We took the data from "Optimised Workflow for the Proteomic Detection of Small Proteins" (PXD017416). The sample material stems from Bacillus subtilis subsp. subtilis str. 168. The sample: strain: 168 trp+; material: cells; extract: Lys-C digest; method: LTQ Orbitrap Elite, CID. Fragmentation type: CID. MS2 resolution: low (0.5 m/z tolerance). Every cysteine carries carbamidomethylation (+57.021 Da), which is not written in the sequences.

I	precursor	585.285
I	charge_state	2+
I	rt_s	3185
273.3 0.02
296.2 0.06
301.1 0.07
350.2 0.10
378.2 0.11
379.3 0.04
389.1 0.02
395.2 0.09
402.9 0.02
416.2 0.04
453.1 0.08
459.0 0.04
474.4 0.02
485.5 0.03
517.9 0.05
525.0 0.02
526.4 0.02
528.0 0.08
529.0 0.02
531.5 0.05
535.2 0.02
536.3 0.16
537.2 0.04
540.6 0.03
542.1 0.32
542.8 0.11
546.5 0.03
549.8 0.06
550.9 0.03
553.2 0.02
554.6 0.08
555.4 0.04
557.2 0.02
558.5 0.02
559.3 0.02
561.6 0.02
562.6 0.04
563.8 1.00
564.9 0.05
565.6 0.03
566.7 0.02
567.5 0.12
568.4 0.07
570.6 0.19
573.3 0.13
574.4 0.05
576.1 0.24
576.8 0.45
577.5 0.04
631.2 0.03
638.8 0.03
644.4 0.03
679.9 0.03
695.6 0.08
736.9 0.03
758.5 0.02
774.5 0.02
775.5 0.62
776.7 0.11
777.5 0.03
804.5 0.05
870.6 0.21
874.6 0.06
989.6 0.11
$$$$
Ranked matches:
1. (carb)-HDVPEGIMTK - very likely
Modified residues: carbamylation on the N-terminus
Elemental formula: C49H80N14O17S
Explained intensity: 20%
Bonds covered: 3 of 9
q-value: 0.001
From protein: Acetyl-coenzyme A carboxylase carboxyl transferase subunit beta (accD, C0SP93)
Location: 22-31
Taxon: Bacillus subtilis
Observed mass: 1168.555 Da
Matched peaks:
ion	m/z
y7	775.5
y8 +V	874.6
y9 +D	989.6
b2 +(carb)-HD	296.2
b3 +V	395.2
y7-NH3	758.5
b3-NH3	378.2
y7 iso1	776.7